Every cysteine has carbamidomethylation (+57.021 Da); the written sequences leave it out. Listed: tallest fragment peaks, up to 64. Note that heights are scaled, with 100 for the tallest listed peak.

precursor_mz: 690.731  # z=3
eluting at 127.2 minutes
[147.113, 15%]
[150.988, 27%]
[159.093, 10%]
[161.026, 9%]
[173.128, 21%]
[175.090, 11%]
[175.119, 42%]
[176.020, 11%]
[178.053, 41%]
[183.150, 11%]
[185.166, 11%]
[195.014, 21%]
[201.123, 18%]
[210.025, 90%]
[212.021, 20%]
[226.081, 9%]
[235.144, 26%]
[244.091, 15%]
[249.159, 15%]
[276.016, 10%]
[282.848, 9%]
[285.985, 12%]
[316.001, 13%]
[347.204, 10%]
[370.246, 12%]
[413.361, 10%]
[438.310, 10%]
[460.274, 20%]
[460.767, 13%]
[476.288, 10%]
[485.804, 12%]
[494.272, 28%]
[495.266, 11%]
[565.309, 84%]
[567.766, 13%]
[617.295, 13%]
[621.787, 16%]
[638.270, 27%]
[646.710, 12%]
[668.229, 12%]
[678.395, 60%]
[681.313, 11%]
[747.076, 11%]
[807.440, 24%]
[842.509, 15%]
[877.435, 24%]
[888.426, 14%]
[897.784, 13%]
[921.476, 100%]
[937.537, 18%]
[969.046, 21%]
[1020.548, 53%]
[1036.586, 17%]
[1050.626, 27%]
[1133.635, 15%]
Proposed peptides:
- LPKVIGNQSLVNELAFTAR (99%)
PTMs: none
Formula: C93H156N26O27
Matched intensity: 48%
Cleavages seen: 10 of 18
Precursor neutral mass: 2069.171 Da
Order taken from the database: L1-V4, I5-S9, T17-A18
Matched peaks:
173.128 internal-SL-28
175.119 y1
183.150 a2
201.123 internal-SL
226.081 internal-NE-18
244.091 internal-NE
347.204 y3
438.310 b4
460.274 b9-18^2+
460.767 b9-17^2+
494.272 y4
565.309 y5
678.395 y6
807.440 y7
921.476 y8
937.537 b9
1020.548 y9
1050.626 b10
1133.635 y10

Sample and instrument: Species in the dataset: Homo sapiens and Mus musculus. Enzymatic digestion was performed using trypsin. Instrument used: Q Exactive.